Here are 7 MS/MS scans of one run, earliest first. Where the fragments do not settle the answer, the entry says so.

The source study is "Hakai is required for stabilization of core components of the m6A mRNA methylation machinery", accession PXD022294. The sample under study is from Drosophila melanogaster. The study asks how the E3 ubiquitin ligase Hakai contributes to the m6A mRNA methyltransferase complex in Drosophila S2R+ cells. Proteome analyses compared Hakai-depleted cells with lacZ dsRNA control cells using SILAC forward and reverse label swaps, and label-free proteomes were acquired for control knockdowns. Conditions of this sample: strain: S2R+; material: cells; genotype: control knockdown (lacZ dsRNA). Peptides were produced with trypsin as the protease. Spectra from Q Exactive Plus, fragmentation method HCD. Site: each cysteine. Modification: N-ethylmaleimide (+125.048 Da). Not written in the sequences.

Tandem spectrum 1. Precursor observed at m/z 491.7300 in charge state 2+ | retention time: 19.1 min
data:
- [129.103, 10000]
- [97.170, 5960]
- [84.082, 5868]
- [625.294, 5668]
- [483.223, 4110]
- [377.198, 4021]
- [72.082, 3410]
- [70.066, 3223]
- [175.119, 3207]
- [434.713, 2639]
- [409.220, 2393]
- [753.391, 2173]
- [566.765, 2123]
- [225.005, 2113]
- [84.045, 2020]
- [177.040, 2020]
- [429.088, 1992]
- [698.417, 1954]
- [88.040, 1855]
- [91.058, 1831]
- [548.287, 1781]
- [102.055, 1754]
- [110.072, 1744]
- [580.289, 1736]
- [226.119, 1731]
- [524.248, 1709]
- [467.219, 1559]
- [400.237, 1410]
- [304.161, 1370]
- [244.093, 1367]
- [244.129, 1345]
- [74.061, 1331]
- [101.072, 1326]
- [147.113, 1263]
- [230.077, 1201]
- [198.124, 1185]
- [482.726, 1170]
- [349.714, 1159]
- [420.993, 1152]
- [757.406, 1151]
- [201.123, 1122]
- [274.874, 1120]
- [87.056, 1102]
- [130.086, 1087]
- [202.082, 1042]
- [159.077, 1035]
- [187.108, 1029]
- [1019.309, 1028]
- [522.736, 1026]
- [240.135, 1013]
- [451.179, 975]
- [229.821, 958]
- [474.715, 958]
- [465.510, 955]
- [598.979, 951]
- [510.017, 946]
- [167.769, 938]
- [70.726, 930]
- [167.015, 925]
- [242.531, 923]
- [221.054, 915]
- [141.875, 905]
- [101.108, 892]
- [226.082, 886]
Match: NDKTDFSR
Conf.: 0.85
Theoretical neutral mass: 981.4516 Da | Backbone bonds with an ion: 6 of 7 | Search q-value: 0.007 | Species: Drosophila melanogaster
Fragment matches:
* 74.061 = T immonium
* 84.082 = K-NH3 immonium
* 87.056 = a1
* 88.040 = D immonium
* 101.108 = K immonium
* 175.119 = y1
* 202.082 = a2
* 230.077 = b2
* 377.198 = y6++
* 409.220 = y3
* 434.713 = y7++
* 451.179 = internal TDFS
* 482.726 = prec-H2O++
* 483.223 = prec-NH3++
* 524.248 = y4
* 625.294 = y5
* 753.391 = y6

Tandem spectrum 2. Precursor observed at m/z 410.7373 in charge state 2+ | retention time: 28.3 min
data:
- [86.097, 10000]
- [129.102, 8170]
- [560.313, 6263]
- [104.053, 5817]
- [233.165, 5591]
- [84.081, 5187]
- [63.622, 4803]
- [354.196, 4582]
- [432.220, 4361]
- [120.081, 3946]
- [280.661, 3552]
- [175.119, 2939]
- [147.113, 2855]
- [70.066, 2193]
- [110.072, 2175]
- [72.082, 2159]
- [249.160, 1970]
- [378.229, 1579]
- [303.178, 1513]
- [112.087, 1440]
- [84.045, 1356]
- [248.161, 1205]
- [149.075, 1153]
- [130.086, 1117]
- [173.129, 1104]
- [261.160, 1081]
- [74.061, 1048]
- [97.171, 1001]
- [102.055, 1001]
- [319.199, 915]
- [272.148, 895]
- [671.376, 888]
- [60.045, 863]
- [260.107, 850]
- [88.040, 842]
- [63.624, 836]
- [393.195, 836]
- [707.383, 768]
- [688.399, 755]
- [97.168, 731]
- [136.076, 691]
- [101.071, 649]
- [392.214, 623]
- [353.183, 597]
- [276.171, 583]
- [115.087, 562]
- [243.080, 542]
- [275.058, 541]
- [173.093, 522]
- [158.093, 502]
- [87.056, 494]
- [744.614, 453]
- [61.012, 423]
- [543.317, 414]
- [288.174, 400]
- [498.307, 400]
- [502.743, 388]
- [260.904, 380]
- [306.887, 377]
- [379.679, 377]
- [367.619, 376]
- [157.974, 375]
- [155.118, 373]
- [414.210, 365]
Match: LFKEAGR
Conf.: 0.80
Fragment matches:
* 84.045 = E-H2O immonium
* 84.081 = K-NH3 immonium
* 86.097 = L/I immonium
* 102.055 = E immonium
* 112.087 = R-NH3 immonium
* 120.081 = F immonium
* 158.093 = y1-NH3
* 175.119 = y1
* 233.165 = a2
* 261.160 = b2
* 272.148 = y5-NH3++
* 276.171 = internal FK
* 280.661 = y5++
* 303.178 = y3
* 354.196 = y6++
* 414.210 = y4-H2O
* 432.220 = y4
* 560.313 = y5
* 707.383 = y6

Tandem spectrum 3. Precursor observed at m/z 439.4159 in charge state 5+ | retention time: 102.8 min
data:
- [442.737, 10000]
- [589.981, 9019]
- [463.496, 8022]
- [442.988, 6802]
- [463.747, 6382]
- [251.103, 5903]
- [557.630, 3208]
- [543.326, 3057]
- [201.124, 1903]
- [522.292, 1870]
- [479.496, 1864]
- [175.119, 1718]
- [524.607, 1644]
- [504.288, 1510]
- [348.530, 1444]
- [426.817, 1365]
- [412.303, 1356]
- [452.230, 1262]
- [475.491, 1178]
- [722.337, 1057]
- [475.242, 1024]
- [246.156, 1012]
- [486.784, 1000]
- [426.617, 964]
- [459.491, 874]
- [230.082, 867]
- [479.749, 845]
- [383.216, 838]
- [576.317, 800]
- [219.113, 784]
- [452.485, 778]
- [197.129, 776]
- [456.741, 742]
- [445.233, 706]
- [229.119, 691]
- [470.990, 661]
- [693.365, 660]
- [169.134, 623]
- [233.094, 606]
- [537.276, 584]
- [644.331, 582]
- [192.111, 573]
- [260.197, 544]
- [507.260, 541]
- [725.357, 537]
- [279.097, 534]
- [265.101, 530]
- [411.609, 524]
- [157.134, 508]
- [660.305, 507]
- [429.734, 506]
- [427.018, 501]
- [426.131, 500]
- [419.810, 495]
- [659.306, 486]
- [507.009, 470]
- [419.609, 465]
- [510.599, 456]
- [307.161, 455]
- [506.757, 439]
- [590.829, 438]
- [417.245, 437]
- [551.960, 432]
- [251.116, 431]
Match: DYM[Oxidation]PVNREELREYVHAR
Conf.: 0.70
Fragment matches:
* 175.119 = y1
* 192.111 = y3++
* 246.156 = y2
* 251.103 = a2
* 279.097 = b2
* 348.530 = y8+++
* 383.216 = y3
* 426.131 = b3
* 426.617 = prec-CH4SO^5
* 426.817 = prec-CH4SO^5 isotope
* 427.018 = prec-CH4SO^5 2nd isotope
* 456.741 = y7-H2O++
* 522.292 = y8++
* 524.607 = y12+++
* 557.630 = y13+++
* 589.981 = y14+++
* 725.357 = internal PVNREE

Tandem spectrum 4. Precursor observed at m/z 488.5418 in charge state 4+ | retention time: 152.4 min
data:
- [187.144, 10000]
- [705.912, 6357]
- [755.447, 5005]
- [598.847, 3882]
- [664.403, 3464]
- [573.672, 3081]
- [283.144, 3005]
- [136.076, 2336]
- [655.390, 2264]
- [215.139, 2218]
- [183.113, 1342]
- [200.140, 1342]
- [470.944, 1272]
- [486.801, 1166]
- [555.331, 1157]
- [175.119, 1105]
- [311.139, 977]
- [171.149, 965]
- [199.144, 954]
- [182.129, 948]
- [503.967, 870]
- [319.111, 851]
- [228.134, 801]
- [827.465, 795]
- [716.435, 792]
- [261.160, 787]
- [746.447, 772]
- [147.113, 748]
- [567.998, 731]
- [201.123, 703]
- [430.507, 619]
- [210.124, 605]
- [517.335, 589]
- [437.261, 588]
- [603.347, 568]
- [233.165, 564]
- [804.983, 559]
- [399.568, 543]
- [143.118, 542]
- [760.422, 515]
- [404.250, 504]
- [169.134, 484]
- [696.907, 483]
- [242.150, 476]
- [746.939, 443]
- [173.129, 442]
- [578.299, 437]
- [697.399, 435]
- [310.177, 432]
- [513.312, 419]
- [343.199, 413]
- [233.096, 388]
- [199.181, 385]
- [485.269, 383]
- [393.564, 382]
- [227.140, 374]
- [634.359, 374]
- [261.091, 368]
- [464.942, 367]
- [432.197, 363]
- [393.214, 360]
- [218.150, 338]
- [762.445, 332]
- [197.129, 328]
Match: TLQVVTLSHTLLVNTRR
Conf.: 0.98
Theoretical neutral mass: 1950.1374 Da | Backbone bonds with an ion: 9 of 16 | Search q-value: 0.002 | Species: Drosophila melanogaster
Fragment matches:
* 171.149 = internal VV-CO
* 173.129 = internal VT-CO
* 175.119 = y1
* 183.113 = internal VT-H2O
* 187.144 = a2
* 197.129 = b2-H2O
* 199.144 = internal VV
* 200.140 = internal QV-CO
* 201.123 = internal VT
* 215.139 = b2
* 228.134 = internal QV
* 242.150 = internal LQ
* 343.199 = b3
* 399.568 = y10+++
* 437.261 = y11+++
* 470.944 = y12+++
* 486.801 = y8++
* 503.967 = y13+++
* 555.331 = y9++
* 598.847 = y10++
* 655.390 = y11++
* 696.907 = y12-H2O++
* 697.399 = y12-NH3++
* 705.912 = y12++
* 746.447 = y13-H2O++
* 746.939 = y13-NH3++
* 755.447 = y13++
* 804.983 = y14++
Likely also present: FYFLSVAK, charge 2, m/z 487.77; its peaks: y1 147.113, y2 218.150, b2 311.139, y4 404.250, y5 517.335, y6 664.403, y7 827.465

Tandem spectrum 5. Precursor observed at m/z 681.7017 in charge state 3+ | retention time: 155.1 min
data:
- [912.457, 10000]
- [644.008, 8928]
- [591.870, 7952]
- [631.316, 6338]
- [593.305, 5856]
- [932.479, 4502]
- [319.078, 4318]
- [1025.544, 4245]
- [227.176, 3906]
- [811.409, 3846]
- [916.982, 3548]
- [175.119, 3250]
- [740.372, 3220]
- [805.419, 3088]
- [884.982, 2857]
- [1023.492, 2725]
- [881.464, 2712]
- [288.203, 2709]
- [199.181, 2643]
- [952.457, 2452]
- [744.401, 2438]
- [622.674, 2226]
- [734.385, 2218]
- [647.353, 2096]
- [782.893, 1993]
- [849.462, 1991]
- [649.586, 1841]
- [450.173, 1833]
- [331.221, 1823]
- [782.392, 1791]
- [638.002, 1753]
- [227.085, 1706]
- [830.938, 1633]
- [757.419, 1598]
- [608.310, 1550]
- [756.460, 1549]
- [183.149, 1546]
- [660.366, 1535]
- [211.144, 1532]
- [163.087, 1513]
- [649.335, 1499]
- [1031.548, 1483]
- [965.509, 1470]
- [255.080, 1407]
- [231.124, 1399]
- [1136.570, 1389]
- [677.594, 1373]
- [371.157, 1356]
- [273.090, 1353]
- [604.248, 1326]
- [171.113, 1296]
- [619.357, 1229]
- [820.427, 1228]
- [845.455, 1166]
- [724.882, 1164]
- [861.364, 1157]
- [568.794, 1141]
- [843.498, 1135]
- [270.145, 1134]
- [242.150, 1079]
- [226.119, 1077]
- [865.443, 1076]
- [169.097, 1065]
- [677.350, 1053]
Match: LPATM[Oxidation]SEDLRLQAAIELR
Conf.: 0.90
Theoretical neutral mass: 2042.0830 Da | Backbone bonds with an ion: 8 of 17 | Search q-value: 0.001 | Species: Drosophila melanogaster
Fragment matches:
* 175.119 = y1
* 183.149 = a2
* 211.144 = b2
* 270.145 = internal PAT
* 288.203 = y2
* 591.870 = y10++
* 644.008 = y17+++
* 660.366 = prec-CH4SO+++
* 677.350 = b12-H2O++
* 757.419 = y13++
* 805.419 = b15-NH3++
* 830.938 = y14++
* 849.462 = y15-CH4SO++
* 861.364 = b8
* 881.464 = y15++
* 884.982 = y16-CH4SO++
* 916.982 = y16++
* 965.509 = y17++

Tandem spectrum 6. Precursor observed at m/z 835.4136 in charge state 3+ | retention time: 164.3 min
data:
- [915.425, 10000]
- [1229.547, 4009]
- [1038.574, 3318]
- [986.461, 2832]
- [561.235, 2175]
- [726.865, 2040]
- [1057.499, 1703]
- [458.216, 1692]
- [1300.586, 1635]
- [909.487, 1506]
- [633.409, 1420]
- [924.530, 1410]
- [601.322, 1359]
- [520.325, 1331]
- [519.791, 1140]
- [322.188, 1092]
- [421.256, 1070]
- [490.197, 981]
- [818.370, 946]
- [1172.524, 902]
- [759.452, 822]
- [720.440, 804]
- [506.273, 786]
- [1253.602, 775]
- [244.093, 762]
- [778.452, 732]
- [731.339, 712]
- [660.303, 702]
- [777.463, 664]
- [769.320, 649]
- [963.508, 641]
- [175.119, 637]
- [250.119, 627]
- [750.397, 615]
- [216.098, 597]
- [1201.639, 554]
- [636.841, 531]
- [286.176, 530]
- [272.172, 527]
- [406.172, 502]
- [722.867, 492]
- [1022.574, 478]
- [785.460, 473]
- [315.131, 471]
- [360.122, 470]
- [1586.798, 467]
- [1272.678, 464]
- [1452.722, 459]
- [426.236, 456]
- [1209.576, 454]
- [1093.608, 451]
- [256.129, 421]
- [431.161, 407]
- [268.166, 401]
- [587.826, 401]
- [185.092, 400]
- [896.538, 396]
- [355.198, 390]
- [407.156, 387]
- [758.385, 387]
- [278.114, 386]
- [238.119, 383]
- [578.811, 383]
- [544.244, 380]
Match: no peptide assigned

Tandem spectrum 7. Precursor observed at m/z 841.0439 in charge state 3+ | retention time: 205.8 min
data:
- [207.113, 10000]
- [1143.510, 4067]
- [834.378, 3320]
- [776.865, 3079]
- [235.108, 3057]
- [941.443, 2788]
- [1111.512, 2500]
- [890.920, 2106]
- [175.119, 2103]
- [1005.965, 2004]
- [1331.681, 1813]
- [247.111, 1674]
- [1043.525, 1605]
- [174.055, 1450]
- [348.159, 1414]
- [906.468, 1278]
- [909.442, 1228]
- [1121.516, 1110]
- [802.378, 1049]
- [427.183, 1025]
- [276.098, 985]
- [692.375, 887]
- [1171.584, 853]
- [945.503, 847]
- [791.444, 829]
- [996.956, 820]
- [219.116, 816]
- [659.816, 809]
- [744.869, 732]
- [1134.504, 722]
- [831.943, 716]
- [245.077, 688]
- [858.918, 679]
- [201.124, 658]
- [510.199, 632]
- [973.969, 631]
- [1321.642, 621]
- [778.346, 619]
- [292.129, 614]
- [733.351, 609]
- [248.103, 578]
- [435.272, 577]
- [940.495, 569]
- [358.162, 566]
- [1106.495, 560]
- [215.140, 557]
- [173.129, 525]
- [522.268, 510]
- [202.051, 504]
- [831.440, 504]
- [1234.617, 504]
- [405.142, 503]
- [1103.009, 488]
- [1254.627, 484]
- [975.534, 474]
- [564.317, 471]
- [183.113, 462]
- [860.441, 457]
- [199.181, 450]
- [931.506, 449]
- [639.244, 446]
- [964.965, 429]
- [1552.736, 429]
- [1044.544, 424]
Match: none found